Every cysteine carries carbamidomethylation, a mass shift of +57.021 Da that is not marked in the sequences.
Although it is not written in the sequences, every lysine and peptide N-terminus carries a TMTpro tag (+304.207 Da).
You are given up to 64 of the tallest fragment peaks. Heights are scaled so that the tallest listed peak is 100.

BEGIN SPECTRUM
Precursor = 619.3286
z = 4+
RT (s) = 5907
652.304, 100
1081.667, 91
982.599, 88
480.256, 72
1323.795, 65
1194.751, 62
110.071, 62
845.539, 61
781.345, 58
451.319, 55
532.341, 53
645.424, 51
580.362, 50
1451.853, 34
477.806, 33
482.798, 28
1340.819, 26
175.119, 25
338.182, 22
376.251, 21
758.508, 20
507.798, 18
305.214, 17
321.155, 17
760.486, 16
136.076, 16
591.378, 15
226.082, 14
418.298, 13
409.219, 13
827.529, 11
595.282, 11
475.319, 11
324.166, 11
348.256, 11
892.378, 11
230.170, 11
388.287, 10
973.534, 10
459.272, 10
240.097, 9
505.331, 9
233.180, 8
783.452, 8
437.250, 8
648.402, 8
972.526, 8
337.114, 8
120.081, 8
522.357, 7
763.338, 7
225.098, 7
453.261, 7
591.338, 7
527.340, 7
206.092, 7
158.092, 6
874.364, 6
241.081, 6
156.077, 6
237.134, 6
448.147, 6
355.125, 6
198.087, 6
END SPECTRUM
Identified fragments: y1 175.119; y2 338.182; y3 409.219; y4 480.256; y5 595.282; y6 652.304; y7 781.345; b1 376.251; b2 475.319; b3 532.341; b4 645.424; b5 758.508; b6 845.539; b7 982.599; b8 1081.667; b9 1194.751; b10 1323.795; b11 1451.853; b12^2 783.452; y1-17 158.092; y2-17 321.155; y7-18 763.338; y8-17 892.378; b6-18 827.529; b7-18^2 482.798; a1 348.256; int(SH) 225.098; int(HV) 237.134; int(SHV) 324.166; int(ISHV) 437.250; imm H 110.071; imm Y 136.076; whole tag 305.214
Best candidate: AVGLISHVLEQNQEGDAAYR 99%
Formula: C101[13C]7H173N29[15N]2O35 | Calculated monoisotopic mass: 2473.2886 Da | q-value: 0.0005 | Protein match: Methylglutaconyl-CoA hydratase, mitochondrial (Auh, F1LU71) | Taxon: Rattus norvegicus | Residues whose order the peaks leave open: none

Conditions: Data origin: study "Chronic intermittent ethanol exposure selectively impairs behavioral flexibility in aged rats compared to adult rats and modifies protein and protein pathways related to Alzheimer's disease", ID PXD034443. The sample derives from Rattus norvegicus. The sample: material: hippocampus; time: aged (70 weeks old at start); extract: phosphopeptide enrichment; tmt mix: ethanol gavage and water gavage rats; fraction: 11. Peptides were generated by digestion with trypsin. These spectra were measured on Q Exactive HF.